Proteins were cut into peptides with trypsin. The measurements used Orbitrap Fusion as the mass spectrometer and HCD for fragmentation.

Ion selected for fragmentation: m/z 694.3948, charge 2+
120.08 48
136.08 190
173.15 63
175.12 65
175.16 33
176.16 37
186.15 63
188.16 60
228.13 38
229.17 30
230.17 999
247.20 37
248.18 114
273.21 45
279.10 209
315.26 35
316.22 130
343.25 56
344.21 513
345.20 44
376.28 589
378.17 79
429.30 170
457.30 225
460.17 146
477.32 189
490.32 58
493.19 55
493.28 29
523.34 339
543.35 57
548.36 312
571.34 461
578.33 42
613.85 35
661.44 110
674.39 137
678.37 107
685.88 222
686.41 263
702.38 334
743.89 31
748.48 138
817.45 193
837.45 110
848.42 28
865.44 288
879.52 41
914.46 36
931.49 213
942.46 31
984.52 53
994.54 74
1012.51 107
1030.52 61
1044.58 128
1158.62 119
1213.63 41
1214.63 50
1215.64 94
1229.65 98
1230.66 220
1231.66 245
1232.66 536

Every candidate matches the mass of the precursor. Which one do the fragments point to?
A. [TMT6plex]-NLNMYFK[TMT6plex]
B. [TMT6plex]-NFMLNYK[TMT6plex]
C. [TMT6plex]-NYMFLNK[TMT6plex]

A ([TMT6plex]-NLNMYFK[TMT6plex]). The b and y ions that match come to 12 for A, 4 for B and 5 for C.

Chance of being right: 99%
Ion assignments:
m/z 120.08: Imm-F
m/z 136.08: Imm-Y
m/z 228.13: int LN
m/z 230.17: whole tag
m/z 316.22: a1
m/z 344.21: b1
m/z 376.28: y1
m/z 429.30: a2
m/z 457.30: b2
m/z 523.34: y2
m/z 543.35: a3
m/z 571.34: b3
m/z 674.39: a4
m/z 685.88: precursor-NH3^2+
m/z 686.41: y3
m/z 702.38: b4
m/z 817.45: y4
m/z 837.45: a5
m/z 848.42: b5-NH3
m/z 865.44: b5
m/z 914.46: y5-NH3
m/z 931.49: y5
m/z 984.52: a6
m/z 1012.51: b6
m/z 1044.58: y6